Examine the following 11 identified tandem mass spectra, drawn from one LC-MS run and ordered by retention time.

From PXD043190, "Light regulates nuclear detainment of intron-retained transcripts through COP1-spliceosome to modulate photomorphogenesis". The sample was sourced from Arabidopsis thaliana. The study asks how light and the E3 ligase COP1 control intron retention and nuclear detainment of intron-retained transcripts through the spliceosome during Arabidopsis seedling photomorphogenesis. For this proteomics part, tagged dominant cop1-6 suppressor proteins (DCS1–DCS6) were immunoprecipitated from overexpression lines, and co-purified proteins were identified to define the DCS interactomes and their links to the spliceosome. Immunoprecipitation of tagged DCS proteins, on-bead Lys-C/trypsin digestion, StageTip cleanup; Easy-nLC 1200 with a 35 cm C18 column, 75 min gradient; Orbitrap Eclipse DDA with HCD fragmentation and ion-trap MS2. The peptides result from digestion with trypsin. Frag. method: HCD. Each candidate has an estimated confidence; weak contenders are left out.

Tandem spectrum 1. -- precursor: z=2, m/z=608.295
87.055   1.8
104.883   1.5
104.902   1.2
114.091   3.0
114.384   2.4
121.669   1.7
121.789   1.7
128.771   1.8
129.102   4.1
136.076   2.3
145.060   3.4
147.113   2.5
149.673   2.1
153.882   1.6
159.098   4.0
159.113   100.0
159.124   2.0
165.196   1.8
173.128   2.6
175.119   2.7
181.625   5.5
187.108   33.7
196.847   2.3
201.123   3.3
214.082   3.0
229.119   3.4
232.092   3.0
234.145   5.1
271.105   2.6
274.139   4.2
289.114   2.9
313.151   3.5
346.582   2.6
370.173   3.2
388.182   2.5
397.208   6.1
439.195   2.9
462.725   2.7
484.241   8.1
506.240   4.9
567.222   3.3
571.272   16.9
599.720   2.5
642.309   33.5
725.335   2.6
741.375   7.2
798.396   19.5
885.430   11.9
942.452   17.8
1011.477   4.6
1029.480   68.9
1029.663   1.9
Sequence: SVSGSGVASSYSK (0.99)
Assignments:
- a2, 159.113
- y11, 1029.480
- b2, 187.108
- y6, 642.309
- y8, 798.396
- y10, 942.452
- y5, 571.272
- y9, 885.430
- y4, 484.241
- y7, 741.375
- y3, 397.208
- y2, 234.145
- y11-H2O^2+, 506.240
- y11-H2O, 1011.477
- b3, 274.139
- y1-H2O, 129.102
- b4-H2O, 313.151
- int(SG), 145.060
- int(SGS-H2O), 214.082
- int(SGS), 232.092
- int(SGSG), 289.114
- y10-H2O^2+, 462.725
- y1, 147.113
- imm. Y, 136.076

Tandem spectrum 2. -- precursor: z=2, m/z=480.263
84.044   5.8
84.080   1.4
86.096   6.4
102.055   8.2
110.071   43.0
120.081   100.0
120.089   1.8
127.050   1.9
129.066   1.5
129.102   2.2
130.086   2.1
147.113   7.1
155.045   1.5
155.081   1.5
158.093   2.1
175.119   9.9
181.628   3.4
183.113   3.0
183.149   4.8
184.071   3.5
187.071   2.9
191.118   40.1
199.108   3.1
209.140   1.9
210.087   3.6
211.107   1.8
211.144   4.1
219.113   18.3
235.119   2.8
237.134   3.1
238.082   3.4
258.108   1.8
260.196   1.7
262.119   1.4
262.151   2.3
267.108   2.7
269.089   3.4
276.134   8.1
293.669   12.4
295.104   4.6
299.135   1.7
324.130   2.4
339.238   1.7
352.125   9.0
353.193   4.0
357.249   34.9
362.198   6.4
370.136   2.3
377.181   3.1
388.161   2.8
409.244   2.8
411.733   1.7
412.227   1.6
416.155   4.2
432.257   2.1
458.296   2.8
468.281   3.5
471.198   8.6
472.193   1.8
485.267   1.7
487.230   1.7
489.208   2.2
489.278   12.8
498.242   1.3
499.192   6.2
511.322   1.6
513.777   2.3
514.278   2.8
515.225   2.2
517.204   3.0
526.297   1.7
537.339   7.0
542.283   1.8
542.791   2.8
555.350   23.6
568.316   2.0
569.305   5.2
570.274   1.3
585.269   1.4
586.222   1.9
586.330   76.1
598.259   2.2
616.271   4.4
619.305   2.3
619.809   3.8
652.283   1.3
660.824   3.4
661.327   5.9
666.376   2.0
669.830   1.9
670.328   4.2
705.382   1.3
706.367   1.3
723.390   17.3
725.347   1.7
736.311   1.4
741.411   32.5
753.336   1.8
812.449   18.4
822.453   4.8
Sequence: FAGEPTPIK (0.99)
Assignments:
- imm. F, 120.081
- a2, 191.118
- y3, 357.249
- y7, 741.411
- y5, 555.350
- y8, 812.449
- b2, 219.113
- imm. E, 102.055
- b3, 276.134
- y1, 147.113
- y5-H2O, 537.339
- imm. L/I, 86.096
- imm. E-H2O, 84.044
- int(PI-CO), 183.149
- int(PI), 211.144
- int(PT), 199.108
- int(GE), 187.071
- int(PTPI), 409.244
- y4, 458.296
- y1-H2O, 129.102
- y1-NH3, 130.086
- y6-H2O, 666.376
- int(AGE), 258.108
- y2, 260.196
- y3-H2O, 339.238
- int(AG), 129.066
- imm. K-NH3, 84.080
- b6-H2O, 585.269

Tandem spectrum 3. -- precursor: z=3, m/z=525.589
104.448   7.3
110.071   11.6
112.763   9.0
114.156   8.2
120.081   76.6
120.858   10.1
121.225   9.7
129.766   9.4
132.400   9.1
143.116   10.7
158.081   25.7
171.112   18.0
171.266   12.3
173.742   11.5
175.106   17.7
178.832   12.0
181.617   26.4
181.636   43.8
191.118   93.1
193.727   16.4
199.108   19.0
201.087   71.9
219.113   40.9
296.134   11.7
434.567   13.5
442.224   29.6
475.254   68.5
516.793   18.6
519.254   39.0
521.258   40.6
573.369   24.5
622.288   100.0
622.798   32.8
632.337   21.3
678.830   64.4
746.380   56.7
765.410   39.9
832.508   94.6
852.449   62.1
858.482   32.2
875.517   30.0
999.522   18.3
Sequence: AFLSDTGHNISQER (0.99)
Assignments:
- y11^2+, 622.288
- a2, 191.118
- imm. F, 120.081
- y12^2+, 678.830
- y6, 746.380
- b2, 219.113
- y9^2+, 521.258
- y4, 519.254
- y7^2+, 442.224
- y5, 632.337
- int(TGH), 296.134
- imm. H, 110.071

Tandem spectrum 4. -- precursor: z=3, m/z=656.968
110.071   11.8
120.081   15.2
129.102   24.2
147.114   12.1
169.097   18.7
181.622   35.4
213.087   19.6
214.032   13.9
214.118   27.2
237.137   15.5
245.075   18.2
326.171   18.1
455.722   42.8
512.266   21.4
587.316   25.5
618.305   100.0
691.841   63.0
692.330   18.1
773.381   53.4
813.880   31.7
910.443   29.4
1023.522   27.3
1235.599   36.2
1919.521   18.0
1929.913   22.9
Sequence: VNEDEFPDLHDAPASNAK (0.99)
Assignments:
- y12^2+, 618.305
- y13^2+, 691.841
- y8, 773.381
- y9^2+, 455.722
- y12, 1235.599
- y15^2+, 813.880
- y9, 910.443
- y10, 1023.522
- b2, 214.118
- y6, 587.316
- y1-H2O, 129.102
- y10^2+, 512.266
- int(PD), 213.087
- int(AP), 169.097
- int(ED), 245.075
- int(PDL), 326.171
- imm. F, 120.081
- y1, 147.114
- imm. H, 110.071

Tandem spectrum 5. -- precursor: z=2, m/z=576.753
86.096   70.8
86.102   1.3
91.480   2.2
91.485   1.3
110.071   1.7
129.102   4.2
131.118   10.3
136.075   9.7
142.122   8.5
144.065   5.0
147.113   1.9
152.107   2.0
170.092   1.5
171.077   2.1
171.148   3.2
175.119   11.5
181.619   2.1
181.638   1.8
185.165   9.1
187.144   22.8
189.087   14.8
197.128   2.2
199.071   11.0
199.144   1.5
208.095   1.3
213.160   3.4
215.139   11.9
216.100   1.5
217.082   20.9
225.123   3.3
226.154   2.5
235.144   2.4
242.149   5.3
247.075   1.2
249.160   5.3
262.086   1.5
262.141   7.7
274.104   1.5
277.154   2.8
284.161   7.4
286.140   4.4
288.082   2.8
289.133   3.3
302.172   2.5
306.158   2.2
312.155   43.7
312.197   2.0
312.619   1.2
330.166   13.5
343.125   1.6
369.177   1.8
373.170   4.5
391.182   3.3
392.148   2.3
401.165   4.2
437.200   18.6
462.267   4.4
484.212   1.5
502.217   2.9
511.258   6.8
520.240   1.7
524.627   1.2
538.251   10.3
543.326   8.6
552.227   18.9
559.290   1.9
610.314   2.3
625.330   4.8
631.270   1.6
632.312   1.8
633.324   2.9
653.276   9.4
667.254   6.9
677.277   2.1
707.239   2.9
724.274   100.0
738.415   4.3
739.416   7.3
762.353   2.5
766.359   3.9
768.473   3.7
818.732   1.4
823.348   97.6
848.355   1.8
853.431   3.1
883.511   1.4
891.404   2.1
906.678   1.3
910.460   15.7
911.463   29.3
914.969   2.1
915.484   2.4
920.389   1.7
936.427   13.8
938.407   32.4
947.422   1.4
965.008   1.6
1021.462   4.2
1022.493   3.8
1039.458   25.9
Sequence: DTIVGDDMMR (0.99)
Assignments:
- y6, 724.274
- y7, 823.348
- imm. L/I, 86.096
- b3-H2O, 312.155
- int(TI-CO), 187.144
- b2, 217.082
- y4, 552.227
- y3, 437.200
- a2, 189.087
- y8, 936.427
- b3, 330.166
- int(TI), 215.139
- y1, 175.119
- b2-H2O, 199.071
- int(IV-CO), 185.165
- y5, 667.254
- int(IV), 213.160
- y2-NH3, 289.133
- int(GDD), 288.082
- a3, 302.172
- y2, 306.158
- int(TI-H2O), 197.128
- int(DM), 247.075
Looks chimeric with: LQGDLYSLSR, charge 2, m/z 576.31; its peaks: b2 242.149, y4 462.267, y5 625.330, y6 738.415, y8 910.460

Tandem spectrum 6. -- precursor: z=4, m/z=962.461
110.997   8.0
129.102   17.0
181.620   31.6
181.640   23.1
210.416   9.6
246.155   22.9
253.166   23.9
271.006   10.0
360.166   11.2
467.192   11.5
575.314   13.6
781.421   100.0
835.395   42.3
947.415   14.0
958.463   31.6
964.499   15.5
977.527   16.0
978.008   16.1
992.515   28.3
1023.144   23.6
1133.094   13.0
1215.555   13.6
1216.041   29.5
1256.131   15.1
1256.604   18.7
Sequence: LRPGEIDPNPEAKPARPDPVDMDEDEKEMLSEAR (0.90)
Assignments:
- b7, 781.421
- y7, 835.395
- b9, 992.515
- b2-NH3, 253.166
- y2, 246.155
- b18^2+, 977.527
- b23^2+, 1256.131
- y16^2+, 947.415
- y5, 575.314
- y21^2+, 1215.555
- b21^2+, 1133.094

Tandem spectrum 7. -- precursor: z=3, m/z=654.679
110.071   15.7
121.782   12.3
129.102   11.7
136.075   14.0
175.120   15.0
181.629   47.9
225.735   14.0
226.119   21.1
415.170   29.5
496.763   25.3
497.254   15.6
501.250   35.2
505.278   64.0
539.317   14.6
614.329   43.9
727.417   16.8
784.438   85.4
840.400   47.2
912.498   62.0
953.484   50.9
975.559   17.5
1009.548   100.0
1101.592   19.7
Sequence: YNHPLTNLPQGIIYYR (0.99)
Assignments:
- y8, 1009.548
- y6, 784.438
- y8^2+, 505.278
- y7, 912.498
- b8, 953.484
- b7, 840.400
- y4, 614.329
- y3, 501.250
- b3, 415.170
- y8-NH3^2+, 496.763
- int(PQ), 226.119
- y5, 727.417
- imm. H, 110.071
- y1, 175.120
- int(PLTNL), 539.317
- imm. Y, 136.075

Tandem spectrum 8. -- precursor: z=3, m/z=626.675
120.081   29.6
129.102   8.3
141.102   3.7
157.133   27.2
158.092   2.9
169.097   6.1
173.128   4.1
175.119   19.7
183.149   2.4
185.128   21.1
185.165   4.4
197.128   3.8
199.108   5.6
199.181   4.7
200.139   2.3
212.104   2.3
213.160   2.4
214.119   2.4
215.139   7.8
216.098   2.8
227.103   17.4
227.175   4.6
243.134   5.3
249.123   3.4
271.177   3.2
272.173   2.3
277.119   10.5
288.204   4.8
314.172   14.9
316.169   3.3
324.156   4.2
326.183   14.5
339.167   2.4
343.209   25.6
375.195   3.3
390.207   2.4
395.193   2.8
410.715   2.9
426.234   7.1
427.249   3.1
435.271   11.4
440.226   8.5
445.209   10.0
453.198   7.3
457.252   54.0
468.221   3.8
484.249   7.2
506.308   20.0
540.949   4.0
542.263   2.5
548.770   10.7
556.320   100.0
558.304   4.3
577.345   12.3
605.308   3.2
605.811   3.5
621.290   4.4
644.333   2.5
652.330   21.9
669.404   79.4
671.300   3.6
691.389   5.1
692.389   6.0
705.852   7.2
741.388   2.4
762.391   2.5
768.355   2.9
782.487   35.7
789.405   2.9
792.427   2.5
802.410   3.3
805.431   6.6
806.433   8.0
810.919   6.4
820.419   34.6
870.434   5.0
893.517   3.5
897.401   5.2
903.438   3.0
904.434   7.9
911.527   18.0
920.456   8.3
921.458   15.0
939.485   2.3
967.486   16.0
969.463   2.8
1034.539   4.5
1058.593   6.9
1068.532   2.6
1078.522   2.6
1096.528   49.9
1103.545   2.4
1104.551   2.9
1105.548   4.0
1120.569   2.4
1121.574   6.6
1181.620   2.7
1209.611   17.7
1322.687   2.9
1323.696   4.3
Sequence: KAPEPEPAFEILVNPAR (0.99)
Assignments:
- y5, 556.320
- y6, 669.404
- y4, 457.252
- b10, 1096.528
- y7, 782.487
- b8, 820.419
- imm. F, 120.081
- y3, 343.209
- b6, 652.330
- y1, 175.119
- y8, 911.527
- b11, 1209.611
- int(PE), 227.103
- b9, 967.486
- y3-NH3, 326.183
- b10^2+, 548.770
- int(FE), 277.119
- int(EPAF), 445.209
- y4-NH3, 440.226
- int(EI-CO), 215.139
- int(PEPE), 453.198
- b9^2+, 484.249
- b4, 426.234
- y9, 1058.593
- int(AP), 169.097
- int(PE-CO), 199.108
- int(EI), 243.134
- int(IL-CO), 199.181
- int(IL), 227.175
- int(PEPEPA), 621.290
- int(LV-CO), 185.165
- b12 isotope, 1323.696
- int(PEP), 324.156
- int(AP-CO), 141.102
- int(PEPAFE), 671.300
- b11^2+ isotope, 605.811
- y8-H2O, 893.517
- int(FE-CO), 249.123
- b8-H2O, 802.410
- b7^2+, 375.195
- b11^2+, 605.308
- y1-NH3, 158.092
- b12, 1322.687
- b8^2+, 410.715
- int(APEP), 395.193
- a11, 1181.620
- b10-H2O, 1078.522
- a10, 1068.532
- a8, 792.427
- int(PEPAF), 542.263
- int(LV), 213.160
- int(VN), 214.119
- b2, 200.139
- int(NP), 212.104

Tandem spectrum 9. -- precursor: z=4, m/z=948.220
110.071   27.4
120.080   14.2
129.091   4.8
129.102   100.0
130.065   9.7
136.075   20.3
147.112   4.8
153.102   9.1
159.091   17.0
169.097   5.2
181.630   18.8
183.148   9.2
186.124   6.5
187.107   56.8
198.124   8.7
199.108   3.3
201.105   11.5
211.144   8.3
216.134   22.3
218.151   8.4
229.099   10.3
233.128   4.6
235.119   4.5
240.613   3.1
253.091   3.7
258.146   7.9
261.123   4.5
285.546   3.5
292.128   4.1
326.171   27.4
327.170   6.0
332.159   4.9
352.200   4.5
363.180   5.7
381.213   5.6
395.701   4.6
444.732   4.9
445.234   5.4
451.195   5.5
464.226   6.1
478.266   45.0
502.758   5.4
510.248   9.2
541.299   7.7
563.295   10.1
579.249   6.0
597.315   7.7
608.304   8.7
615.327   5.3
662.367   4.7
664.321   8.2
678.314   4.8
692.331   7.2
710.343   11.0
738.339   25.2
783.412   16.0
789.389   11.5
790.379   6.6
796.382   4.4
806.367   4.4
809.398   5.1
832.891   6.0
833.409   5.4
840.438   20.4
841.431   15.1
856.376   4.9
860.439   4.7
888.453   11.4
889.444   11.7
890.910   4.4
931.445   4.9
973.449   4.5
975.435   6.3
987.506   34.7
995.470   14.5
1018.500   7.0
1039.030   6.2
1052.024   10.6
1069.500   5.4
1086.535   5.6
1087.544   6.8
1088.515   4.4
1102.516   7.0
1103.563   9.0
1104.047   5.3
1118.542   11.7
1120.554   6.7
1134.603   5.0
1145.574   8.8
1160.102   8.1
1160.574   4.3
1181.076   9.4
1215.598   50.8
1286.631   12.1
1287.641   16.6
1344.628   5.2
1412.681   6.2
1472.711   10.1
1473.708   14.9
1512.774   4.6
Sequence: SKPIDPTQHVVFYNPTHDQLWAPMFGPAHPYAK (0.99)
Assignments:
- y1-H2O, 129.102
- y11, 1215.598
- y4, 478.266
- y9, 987.506
- int(PID), 326.171
- imm. H, 110.071
- b2, 216.134
- y8, 840.438
- imm. Y, 136.075
- imm. W, 159.091
- y12 isotope, 1287.641
- y7, 783.412
- y13 isotope, 1473.708
- imm. F, 120.080
- y12, 1286.631
- y10, 1118.542
- int(PTQHV), 563.295
- y13, 1472.711
- b2-H2O, 198.124
- y11^2+, 608.304
- y2, 218.151
- b5, 541.299
- int(PTHDQL), 692.331
- int(PTQH), 464.226
- int(PTHDQ), 579.249
- int(GPAH), 363.180
- y3, 381.213
- int(PTHD), 451.195
- b9^2+, 502.758
- y5, 615.327
- int(PYA), 332.159
- y1, 147.112
- int(PTQHVV), 662.367
- b13, 1512.774
- b2-NH3, 199.108

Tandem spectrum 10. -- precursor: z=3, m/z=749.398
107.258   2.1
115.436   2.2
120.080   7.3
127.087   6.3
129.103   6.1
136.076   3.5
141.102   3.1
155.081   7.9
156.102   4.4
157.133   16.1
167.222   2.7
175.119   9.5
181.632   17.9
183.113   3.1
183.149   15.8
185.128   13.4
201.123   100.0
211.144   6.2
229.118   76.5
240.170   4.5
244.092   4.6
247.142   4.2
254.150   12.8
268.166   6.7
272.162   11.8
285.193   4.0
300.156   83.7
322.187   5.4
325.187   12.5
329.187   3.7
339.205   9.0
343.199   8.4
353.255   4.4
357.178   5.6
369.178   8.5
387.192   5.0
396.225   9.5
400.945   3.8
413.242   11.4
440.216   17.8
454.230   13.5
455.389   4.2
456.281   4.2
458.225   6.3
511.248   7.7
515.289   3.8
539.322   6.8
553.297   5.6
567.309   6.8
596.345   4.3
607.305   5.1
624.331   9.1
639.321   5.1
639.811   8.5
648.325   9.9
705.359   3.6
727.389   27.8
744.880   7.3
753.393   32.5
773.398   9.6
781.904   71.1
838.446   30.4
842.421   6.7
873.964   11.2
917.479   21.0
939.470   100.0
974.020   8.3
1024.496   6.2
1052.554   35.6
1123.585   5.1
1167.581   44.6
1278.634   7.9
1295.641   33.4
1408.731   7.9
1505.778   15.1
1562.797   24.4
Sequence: DIAISAIGPIQDLPDYNKFR (0.99)
Assignments:
- y7, 939.470
- a2, 201.123
- b3, 300.156
- b2, 229.118
- y13^2+, 781.904
- y9, 1167.581
- y8, 1052.554
- y10, 1295.641
- y12^2+, 753.393
- y14^2+, 838.446
- y5, 727.389
- y13, 1562.797
- y16^2+, 917.479
- int(IA-CO), 157.133
- int(PI-CO), 183.149
- y12, 1505.778
- int(PIQD), 454.230
- int(IA), 185.128
- a3, 272.162
- b4, 413.242
- y15^2+, 873.964
- y10^2+, 648.325
- int(GPIQ), 396.225
- y1, 175.119
- int(PIQ), 339.205
- y10-NH3^2+, 639.811
- int(AISA), 343.199
- y17^2+, 974.020
- int(GP), 155.081
- y11, 1408.731
- imm. F, 120.080
- y12-NH3^2+, 744.880
- y6, 842.421
- int(IGP), 268.166
- int(GP-CO), 127.087
- int(PI), 211.144
- int(IQD), 357.178
- b6-H2O, 553.297
- y2, 322.187
- y10-H2O^2+, 639.321
- int(QD), 244.092
- imm. Y, 136.076

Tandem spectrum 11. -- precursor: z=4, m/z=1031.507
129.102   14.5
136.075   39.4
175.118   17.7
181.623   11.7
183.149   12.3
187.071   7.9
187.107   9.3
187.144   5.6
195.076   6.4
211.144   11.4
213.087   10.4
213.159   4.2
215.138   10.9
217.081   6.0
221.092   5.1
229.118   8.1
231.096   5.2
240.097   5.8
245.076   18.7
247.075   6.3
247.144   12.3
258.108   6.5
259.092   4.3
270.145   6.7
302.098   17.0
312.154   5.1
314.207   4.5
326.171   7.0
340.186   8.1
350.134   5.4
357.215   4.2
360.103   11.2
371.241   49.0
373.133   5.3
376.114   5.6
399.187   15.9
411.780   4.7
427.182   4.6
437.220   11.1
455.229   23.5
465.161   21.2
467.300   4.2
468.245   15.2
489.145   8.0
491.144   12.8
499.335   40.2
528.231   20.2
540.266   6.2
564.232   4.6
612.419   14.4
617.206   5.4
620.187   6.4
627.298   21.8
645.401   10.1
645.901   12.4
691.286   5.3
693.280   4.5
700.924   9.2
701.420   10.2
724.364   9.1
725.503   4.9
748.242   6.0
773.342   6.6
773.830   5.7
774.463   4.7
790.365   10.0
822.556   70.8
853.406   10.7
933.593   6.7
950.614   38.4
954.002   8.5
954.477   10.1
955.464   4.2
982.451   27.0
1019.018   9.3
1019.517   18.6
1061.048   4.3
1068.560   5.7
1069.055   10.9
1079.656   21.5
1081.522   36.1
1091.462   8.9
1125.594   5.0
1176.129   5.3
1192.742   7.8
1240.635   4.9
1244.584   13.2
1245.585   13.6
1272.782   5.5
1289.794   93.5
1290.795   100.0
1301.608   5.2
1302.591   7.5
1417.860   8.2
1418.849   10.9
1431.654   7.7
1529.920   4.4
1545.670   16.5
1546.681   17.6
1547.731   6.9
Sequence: KYYPTAEEVYGEDVETLVMDEDEQPLEQPIIKPVR (0.99)
Assignments:
- y11 isotope, 1290.795
- y11, 1289.794
- y7, 822.556
- y3, 371.241
- y4, 499.335
- imm. Y, 136.075
- y8, 950.614
- b9, 1081.522
- b8, 982.451
- b3, 455.229
- int(PTAEEV), 627.298
- y9, 1079.656
- int(YGED), 465.161
- int(PTAEE), 528.231
- int(ED), 245.076
- y17^2+ isotope, 1019.517
- y1, 175.118
- b13 isotope, 1546.681
- int(GED), 302.098
- b13, 1545.670
- int(PTAE), 399.187
- int(EQPL), 468.245
- y5, 612.419
- b10 isotope, 1245.585
- b10, 1244.584
- int(MDED), 491.144
- y11^2+ isotope, 645.901
- int(PL-CO), 183.149
- int(PL), 211.144
- int(DED), 360.103
- b3-H2O, 437.220
- y18^2+ isotope, 1069.055
- int(TL), 215.138
- b7, 853.406
- int(ET-H2O), 213.087
- y12-NH3^2+ isotope, 701.420
- y11^2+, 645.401
- y17^2+, 1019.018
- y12-NH3^2+, 700.924
- b6, 724.364
- y12, 1417.860
- int(EV), 229.118
- int(PLE), 340.186
- int(DEDE), 489.145
- int(GE), 187.071
- y10, 1192.742
- y8-NH3, 933.593
- int(PTA), 270.145
- b13^2+, 773.342
- int(EQ), 258.108
- int(MD), 247.075
- int(ED-CO), 217.081
- int(EQ-H2O), 240.097
- y18^2+, 1068.560
- int(MDE), 376.114
- int(TL-CO), 187.144
- int(YGE), 350.134
- int(DEQ), 373.133
- b11, 1301.608
- int(ET), 231.096
- int(YG), 221.092
- y6, 725.503
- y7^2+, 411.780
- int(TLV), 314.207
- int(EE), 259.092
- int(LV), 213.159
- y8-NH3^2+, 467.300